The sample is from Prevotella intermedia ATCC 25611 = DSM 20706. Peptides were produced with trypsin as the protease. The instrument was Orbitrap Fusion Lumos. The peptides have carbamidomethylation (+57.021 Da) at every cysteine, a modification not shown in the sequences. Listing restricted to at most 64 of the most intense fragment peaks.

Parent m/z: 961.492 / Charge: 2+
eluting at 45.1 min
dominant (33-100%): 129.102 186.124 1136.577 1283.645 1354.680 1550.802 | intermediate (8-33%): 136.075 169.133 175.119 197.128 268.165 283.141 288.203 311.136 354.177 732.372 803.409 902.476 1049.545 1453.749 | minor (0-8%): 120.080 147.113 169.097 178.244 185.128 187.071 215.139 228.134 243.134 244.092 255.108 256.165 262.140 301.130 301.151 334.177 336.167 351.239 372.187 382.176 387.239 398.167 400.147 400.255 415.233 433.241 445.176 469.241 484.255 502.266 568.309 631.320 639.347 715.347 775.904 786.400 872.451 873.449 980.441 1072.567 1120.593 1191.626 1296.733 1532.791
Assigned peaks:
175.119: y1
288.203: y2
732.372: y6
803.409: y7
902.476: y8
1049.545: y9
1136.577: y10
1283.645: y11
1354.680: y12
1453.749: y13
1550.802: y14
775.904: y14^2
187.071: b2
244.092: b3
372.187: b4
469.241: b5
568.309: b6
639.347: b7
873.449: b9
715.347: y6-NH3
1532.791: y14-H2O
354.177: b4-H2O
169.097: internal AP
169.133: internal PV-CO
186.124: internal GK
197.128: internal PV
215.139: internal EL-CO
243.134: internal EL
268.165: internal PVA
301.151: internal DGK
334.177: internal SFV
382.176: internal FSF
415.233: internal PVAF
445.176: internal PMSE
502.266: internal PVAFS
120.080: imm. F
Assignment: ADGKPVAFSFVAPMSELR
Chance of being right: 99%
Chemical formula: C87H136N22O25S; Intensity explained: 71%; Protein match: Large ribosomal subunit protein bL25 (rplY, A0A2M8TU77); Protein's organism: Prevotella intermedia; Residues whose order the peaks leave open: A1-D2, P13-E16